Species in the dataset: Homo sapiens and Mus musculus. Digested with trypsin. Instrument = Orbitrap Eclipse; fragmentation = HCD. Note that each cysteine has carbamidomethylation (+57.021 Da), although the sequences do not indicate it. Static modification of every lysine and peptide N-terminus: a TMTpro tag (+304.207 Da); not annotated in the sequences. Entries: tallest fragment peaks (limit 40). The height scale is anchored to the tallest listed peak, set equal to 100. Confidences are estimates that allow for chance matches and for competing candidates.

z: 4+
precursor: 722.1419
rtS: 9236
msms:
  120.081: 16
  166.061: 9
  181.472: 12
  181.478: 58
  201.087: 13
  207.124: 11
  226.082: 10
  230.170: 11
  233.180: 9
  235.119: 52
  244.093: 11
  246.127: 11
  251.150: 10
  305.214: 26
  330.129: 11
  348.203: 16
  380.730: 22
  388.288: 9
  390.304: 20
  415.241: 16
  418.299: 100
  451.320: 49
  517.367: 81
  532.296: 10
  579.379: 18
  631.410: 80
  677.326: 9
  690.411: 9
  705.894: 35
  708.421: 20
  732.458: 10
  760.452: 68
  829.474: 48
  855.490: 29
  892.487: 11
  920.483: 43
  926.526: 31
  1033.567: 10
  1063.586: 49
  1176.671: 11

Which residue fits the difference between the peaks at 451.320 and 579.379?
Observed difference: 128.059. Matching residue: glutamine (Q). Residue mass: 128.059.

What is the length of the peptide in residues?
A total of 19 residues.

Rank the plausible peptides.
* LVNECLAEELPHIHAFEQK (0.99)

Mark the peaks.
  120.081 imm(F)
  201.087 int(AE)
  207.124 int(PH-CO)
  226.082 int(NE-H2O)
  235.119 int(PH)
  244.093 int(NE)
  251.150 int(HI)
  305.214 cleaved tag
  330.129 int(AEE)
  348.203 int(LPH)
  390.304 a1
  418.299 b1
  451.320 y1
  517.367 b2
  532.296 y6++
  579.379 y2
  631.410 b3
  690.411 y3-H2O
  705.894 y9++
  708.421 y3
  732.458 a4
  760.452 b4
  855.490 y4
  892.487 a5
  920.483 b5
  926.526 y5
  1033.567 b6
  1063.586 y6
  1176.671 y7

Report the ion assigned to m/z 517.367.
The annotation at m/z 517.367 is b2, which stands for the first 2 residues (LV), charge 1+.

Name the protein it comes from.
BolA-like protein 2 (Bola2, Q8BGS2, Mus musculus), residues 55 to 73.

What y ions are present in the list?
y1, y2, y3, y4, y5, y6, y7 and y9.

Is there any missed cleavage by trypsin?
No missed cleavages.